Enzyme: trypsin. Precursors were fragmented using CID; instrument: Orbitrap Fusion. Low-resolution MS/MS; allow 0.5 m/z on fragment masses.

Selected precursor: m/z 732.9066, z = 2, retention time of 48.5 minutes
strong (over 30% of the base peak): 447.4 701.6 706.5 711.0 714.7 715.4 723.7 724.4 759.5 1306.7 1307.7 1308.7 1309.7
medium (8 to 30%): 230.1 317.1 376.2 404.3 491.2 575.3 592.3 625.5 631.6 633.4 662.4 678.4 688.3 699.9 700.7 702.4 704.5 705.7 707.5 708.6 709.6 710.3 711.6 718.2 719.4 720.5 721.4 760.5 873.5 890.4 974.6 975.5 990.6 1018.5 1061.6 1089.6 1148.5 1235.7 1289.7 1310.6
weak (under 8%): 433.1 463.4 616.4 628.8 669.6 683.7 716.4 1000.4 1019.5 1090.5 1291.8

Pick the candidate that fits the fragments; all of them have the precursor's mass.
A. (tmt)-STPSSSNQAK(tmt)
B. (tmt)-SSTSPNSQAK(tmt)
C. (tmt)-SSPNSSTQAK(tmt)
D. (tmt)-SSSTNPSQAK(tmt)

Option D: (tmt)-SSSTNPSQAK(tmt). A count of matched b and y ions gives 8 for A, 13 for B, 11 for C and 17 for D.

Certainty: very strong, 99%
Peaks accounted for:
| m/z | ion |
|---|---|
| 376.2 | y(1) or a(2) |
| 404.3 | b(2) |
| 447.4 | y(2) |
| 463.4 | a(3) |
| 491.2 | b(3) |
| 575.3 | y(3) |
| 592.3 | b(4) |
| 662.4 | y(4) |
| 678.4 | a(5) |
| 688.3 | b(5)-H2O |
| 706.5 | b(5) |
| 707.5 | b(5) 13C |
| 723.7 | p-H2O++ |
| 759.5 | y(5) |
| 760.5 | y(5) 13C |
| 873.5 | y(6) |
| 890.4 | b(7) |
| 974.6 | y(7) |
| 975.5 | y(7) 13C |
| 1000.4 | b(8)-H2O |
| 1018.5 | b(8) |
| 1019.5 | b(8) 13C |
| 1061.6 | y(8) |
| 1089.6 | b(9) |
| 1090.5 | b(9) 13C |
| 1148.5 | y(9) |